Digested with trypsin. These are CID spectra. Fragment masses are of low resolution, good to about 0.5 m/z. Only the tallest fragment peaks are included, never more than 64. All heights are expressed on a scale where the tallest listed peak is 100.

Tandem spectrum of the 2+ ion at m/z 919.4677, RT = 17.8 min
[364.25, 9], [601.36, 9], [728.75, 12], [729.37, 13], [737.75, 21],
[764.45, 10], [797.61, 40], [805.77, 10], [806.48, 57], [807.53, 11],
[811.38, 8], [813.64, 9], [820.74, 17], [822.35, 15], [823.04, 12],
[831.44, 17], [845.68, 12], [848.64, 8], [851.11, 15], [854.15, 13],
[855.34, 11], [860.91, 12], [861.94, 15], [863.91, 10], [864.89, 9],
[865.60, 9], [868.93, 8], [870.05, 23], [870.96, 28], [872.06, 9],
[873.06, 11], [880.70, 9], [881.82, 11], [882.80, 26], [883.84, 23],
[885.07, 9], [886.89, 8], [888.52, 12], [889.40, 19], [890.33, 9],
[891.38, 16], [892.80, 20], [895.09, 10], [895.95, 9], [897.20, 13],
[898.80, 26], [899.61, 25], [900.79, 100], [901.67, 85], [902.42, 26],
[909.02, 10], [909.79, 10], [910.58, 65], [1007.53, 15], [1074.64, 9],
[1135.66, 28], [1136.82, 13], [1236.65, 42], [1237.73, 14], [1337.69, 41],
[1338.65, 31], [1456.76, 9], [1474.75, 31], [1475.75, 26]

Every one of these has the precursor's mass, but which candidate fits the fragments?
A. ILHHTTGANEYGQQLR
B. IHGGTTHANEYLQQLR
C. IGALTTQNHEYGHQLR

Answer: A
b and y ions matched: 12 for A, 3 for B and 1 for C.

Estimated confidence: firm
Assigned peaks:
b3	364.25
y5	601.36
y6	764.45
y14-H2O++	797.61
y14++	806.48
b8	831.44
prec-H2O++	910.58
y8	1007.53
b10	1074.64
y10	1135.66
y10 isotope	1136.82
y11	1236.65
y12	1337.69
y12 isotope	1338.65
y13-H2O	1456.76
y13	1474.75
y13 isotope	1475.75